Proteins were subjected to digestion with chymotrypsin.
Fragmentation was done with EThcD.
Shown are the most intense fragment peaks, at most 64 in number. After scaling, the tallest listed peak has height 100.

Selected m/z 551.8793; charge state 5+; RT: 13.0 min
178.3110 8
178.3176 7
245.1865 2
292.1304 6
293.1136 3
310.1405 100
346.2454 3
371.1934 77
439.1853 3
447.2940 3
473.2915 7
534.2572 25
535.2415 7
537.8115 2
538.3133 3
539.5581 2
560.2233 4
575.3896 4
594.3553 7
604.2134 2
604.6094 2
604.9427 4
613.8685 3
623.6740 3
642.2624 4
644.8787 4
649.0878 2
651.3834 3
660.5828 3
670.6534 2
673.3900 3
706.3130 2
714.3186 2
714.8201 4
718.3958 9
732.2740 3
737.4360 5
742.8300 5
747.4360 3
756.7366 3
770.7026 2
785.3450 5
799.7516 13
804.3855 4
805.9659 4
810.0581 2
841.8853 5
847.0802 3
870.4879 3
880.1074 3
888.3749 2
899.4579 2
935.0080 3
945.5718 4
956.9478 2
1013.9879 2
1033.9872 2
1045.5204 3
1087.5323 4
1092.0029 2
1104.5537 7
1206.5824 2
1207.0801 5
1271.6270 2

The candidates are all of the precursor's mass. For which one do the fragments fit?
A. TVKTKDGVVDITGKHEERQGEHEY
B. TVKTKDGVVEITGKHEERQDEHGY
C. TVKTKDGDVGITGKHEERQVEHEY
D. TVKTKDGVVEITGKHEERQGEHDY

Answer: B (TVKTKDGVVEITGKHEERQDEHGY).

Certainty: secure, 99%
Fragment assignments:
371.1934	internal-DGVV
799.7516	c(21)^3
718.3958	c(19)^3
594.3553	c(11)^2
473.2915	c(9)^2
785.3450	z(13)^2
841.8853	z(14)^2
742.8300	y(12)^2
737.4360	c(14)^2
575.3896	c(5)
945.5718	c(9)
805.9659	c(15)^2
604.9427	z(15)^3 isotope
804.3855	z(21)^3
714.8201	y(11)^2 isotope
644.8787	c(12)^2
642.2624	z(10)^2
346.2454	c(3)
847.0802	z(22)^3
673.3900	b(6)
747.4360	c(7)
880.1074	z(23)^3
623.6740	c(17)^3
756.7366	c(20)^3
732.2740	z(6)
447.2940	c(4)
538.3133	c(10)^2 isotope
870.4879	c(16)^2
935.0080	c(17)^2
714.3186	y(11)^2
604.6094	z(15)^3
604.2134	z(5)
537.8115	c(10)^2
706.3130	z(11)^2
888.3749	z(7)
670.6534	z(17)^3
1033.9872	z(18)^2
770.7026	z(20)^3